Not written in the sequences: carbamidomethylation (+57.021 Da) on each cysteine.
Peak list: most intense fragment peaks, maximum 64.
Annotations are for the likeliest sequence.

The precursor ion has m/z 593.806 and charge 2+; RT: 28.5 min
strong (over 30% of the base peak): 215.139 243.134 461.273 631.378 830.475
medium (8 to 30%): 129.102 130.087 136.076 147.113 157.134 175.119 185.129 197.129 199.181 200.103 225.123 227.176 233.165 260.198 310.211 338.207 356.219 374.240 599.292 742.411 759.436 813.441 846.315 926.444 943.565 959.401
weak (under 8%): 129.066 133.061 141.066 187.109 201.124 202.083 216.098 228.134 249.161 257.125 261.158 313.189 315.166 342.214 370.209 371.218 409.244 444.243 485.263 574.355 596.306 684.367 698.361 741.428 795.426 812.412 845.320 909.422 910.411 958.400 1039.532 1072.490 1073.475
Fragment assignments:
- y1, 175.12
- y4, 599.29
- y5, 698.36
- y6, 812.41
- y7, 926.44
- y8, 1039.53
- b2, 261.16
- y7-NH3, 909.42
- a2, 233.17
- Y immonium, 136.08
Match: FINNVNYFR
Match probability: 0.90
Runners-up: none
Modified residues: none | Elemental formula: C56H79N15O14 | Theoretical neutral mass: 1185.5931 Da | Cleavages seen: 6 of 8 | Residues whose order the peaks leave open: N6-F8
Looks chimeric with: ELIAQGISNLK, charge 2, m/z 593.35; its peaks: y1 147.11, b2 243.13, y2 260.20, b3 356.22, y3 374.24, y4 461.27, y5 574.36, y6 631.38, y7 759.44, y8 830.48

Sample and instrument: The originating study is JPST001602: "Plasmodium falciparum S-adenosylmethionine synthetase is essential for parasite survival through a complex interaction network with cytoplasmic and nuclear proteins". The sample: organism: Plasmodium falciparum; strain: NF54; extract: streptavidin pull-down of biotinylated proteins; method: nanoLC-MS/MS Orbitrap Exploris 480 DDA positive mode. Digest: trypsin. MS/MS fragmentation: HCD.